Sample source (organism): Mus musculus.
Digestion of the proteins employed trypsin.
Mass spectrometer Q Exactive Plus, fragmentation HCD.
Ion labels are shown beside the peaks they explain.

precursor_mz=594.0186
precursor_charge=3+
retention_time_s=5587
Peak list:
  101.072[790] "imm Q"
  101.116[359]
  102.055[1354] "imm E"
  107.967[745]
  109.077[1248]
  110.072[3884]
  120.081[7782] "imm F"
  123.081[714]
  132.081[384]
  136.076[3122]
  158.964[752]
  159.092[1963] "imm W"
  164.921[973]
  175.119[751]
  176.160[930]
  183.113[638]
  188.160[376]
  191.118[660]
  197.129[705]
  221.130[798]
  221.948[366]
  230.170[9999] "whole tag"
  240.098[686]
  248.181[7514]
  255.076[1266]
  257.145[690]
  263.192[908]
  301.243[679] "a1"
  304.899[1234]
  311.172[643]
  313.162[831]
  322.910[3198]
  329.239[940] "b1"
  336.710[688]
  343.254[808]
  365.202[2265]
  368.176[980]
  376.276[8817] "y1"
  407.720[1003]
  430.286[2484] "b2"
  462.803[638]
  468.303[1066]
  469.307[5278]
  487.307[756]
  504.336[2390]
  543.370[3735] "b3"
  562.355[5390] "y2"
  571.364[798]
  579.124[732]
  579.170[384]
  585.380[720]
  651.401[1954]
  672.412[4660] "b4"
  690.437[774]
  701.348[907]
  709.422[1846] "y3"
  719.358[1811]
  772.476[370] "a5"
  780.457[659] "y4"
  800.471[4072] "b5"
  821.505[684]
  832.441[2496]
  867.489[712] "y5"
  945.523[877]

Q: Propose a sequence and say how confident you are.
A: [TMT6plex]-VTLEQISAFWK[TMT6plex]
Certainty: 0.99

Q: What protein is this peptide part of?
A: Transmembrane protein C16orf54 homolog (Q8C708), residues 206 to 216.

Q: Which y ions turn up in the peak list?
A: y1, y2, y3, y4 and y5.

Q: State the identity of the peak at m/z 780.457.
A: mz=780.457; ion=y4; description=the last 4 residues (AFWK), charge 1+